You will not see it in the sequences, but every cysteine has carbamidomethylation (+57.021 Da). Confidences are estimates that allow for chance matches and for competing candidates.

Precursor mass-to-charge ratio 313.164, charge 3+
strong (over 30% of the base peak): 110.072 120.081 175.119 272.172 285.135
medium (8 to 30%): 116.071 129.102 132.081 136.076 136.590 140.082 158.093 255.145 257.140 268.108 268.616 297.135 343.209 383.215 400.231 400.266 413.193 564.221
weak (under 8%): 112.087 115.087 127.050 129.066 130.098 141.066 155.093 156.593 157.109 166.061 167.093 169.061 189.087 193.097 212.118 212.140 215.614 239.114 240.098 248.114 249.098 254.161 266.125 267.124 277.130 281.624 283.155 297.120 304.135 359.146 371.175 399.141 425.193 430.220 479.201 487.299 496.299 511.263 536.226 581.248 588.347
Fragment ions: 112.087 [R-17 immonium] | 136.076 [Y immonium] | 157.109 [y1-18] | 158.093 [y1-17] | 169.061 [b2-18] | 175.119 [y1] | 400.266 [y3] | 487.299 [y4] | 588.347 [y5]
Best hit: EGYTSPKR
Reliability: uncertain, 55%
Competing matches: EGYTSKPR - uncertain, 40%
The order of two neighbouring residues is in doubt.

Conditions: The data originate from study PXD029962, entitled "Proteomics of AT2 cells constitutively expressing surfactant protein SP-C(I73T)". The sample analysed here came from Mus musculus. The peptides result from digestion with trypsin. The instrument was Q Exactive HF, and the fragmentation method was HCD.